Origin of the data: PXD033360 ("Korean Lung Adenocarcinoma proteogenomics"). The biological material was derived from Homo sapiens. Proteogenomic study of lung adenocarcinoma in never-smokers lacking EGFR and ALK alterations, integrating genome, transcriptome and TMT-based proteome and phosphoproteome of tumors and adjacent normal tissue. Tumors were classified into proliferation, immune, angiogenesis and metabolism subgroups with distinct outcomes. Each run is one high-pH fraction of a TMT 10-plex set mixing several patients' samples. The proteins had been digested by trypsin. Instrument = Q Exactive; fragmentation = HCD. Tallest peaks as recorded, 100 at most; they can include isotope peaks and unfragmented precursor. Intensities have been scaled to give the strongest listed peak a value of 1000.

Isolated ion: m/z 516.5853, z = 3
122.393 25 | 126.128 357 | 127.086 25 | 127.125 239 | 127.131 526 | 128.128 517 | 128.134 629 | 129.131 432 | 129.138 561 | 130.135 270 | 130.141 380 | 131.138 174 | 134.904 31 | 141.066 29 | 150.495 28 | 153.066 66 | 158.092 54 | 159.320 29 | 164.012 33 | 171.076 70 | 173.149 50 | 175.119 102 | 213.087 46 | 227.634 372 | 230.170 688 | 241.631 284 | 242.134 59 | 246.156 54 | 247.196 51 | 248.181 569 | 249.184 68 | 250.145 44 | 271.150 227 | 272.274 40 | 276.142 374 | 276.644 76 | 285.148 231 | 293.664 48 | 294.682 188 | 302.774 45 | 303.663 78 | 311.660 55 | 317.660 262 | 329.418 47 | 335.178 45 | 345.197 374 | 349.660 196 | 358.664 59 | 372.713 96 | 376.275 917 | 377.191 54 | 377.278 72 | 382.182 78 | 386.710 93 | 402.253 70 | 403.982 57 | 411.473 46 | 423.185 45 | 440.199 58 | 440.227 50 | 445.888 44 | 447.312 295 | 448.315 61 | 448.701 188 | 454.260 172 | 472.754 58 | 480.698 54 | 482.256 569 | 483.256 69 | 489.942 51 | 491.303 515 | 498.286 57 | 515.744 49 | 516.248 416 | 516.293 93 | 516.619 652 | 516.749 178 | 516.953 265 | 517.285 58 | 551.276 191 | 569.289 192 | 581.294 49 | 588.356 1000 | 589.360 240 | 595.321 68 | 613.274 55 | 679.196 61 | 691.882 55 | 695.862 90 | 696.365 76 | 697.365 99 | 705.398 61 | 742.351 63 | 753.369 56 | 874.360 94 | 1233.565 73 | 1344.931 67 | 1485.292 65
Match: [TMT6plex]-DHSM[Oxidation]EDPDK[TMT6plex] (prob. 99%)
Modified residues: a TMT 6/10/11-plex tag on the N-terminus, oxidation on M4 and a TMT 6/10/11-plex tag on K9
Chemical formula: C58[13C]8H104N14[15N]2O24S
Calculated monoisotopic mass: 1546.7339 Da
Mass error: +0.1 ppm
Explained intensity: 62%
Backbone bonds with an ion: 8 of 8
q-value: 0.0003
Neutral mass: 1546.734 Da
Annotated peaks: 126.128 (reporter), 127.125 (reporter), 127.131 (reporter), 128.128 (reporter), 128.134 (reporter), 129.131 (reporter), 129.138 (reporter), 130.135 (reporter), 130.141 (reporter), 131.138 (reporter), 213.087 (int DP), 230.170 (tag ion), 241.631 (b2++), 242.134 (b2++ isotope), 246.156 (y2++), 276.142 (b3-H2O++), 276.644 (b3-H2O++ isotope), 285.148 (b3++), 294.682 (y3++), 345.197 (b1), 349.660 (b4-H2O++), 358.664 (b4++), 376.275 (y1), 377.278 (y1 isotope), 423.185 (b5++), 454.260 (a2), 480.698 (b6++), 482.256 (b2), 483.256 (b2 isotope), 491.303 (y2), 551.276 (b3-H2O), 569.289 (b3), 588.356 (y3), 589.360 (y3 isotope)